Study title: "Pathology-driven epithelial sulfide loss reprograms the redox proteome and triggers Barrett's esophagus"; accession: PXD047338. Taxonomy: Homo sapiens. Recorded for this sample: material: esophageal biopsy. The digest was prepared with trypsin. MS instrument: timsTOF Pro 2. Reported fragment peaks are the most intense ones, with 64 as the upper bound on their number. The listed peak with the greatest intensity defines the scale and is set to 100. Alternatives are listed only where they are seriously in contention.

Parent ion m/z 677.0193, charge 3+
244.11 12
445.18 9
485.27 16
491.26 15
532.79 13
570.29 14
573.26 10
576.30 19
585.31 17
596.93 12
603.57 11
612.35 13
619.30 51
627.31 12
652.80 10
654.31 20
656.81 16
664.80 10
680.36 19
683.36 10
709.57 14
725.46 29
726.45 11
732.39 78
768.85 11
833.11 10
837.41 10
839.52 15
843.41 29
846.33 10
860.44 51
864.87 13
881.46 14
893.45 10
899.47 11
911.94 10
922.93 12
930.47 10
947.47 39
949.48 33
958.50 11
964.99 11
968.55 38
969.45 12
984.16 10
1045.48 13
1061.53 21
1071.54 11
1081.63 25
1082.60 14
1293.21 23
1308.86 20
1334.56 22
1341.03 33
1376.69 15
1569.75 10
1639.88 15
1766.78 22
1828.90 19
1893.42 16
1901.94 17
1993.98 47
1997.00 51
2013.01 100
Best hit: IAIKDALNENSQLQESQK
Confidence: 90%
Calculated mass: 2028.0487 Da | Matched intensity: 36% | Cleavages seen: 7 of 17 | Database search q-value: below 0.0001 | Protein: Melanoma inhibitory activity protein 2 (MIA2, Q96PC5) | Taxon: Homo sapiens
Peak annotations: 619.30 -> y5; 732.39 -> y6; 860.44 -> y7; 947.47 -> y8; 1061.53 -> y9; 652.80 -> y11²⁺; 958.50 -> y17²⁺; 725.46 -> b7; 968.55 -> b9; 1082.60 -> b10; 585.31 -> b11²⁺; 843.41 -> y7-NH3; 930.47 -> y8-NH3; 949.48 -> y17-H2O²⁺; 532.79 -> b10-H2O²⁺; 576.30 -> b11-H2O²⁺